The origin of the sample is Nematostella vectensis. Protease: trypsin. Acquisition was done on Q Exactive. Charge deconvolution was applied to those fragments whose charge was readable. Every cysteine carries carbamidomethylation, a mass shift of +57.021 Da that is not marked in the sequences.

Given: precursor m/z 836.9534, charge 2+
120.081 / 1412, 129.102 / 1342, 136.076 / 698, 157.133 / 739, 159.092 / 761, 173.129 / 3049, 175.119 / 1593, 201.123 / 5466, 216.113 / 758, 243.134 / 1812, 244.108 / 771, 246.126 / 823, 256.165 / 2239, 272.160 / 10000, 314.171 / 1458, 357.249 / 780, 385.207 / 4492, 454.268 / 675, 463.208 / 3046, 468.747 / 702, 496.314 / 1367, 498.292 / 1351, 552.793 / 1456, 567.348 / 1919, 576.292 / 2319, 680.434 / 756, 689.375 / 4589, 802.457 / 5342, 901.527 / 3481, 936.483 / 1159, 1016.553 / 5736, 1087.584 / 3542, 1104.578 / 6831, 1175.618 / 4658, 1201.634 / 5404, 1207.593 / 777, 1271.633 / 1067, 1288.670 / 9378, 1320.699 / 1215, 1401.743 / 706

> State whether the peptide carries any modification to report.
The answer is no.

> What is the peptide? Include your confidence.
SLALSNADVILLCGAR 99%

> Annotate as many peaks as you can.
175.119 y1, 463.208 y4, 576.292 y5, 689.375 y6, 802.457 y7, 901.527 y8, 1016.553 y9, 1087.584 y10, 1201.634 y11, 1288.670 y12, 1401.743 y13, 201.123 b2, 272.160 b3, 1271.633 y12-NH3, 454.268 b5-H2O, 173.129 a2

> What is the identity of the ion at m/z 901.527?
For m/z 901.527, the assignment is y8: the last 8 residues (VILLCGAR), charge 1+.

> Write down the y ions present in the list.
y1, y4, y5, y6, y7, y8, y9, y10, y11, y12 and y13.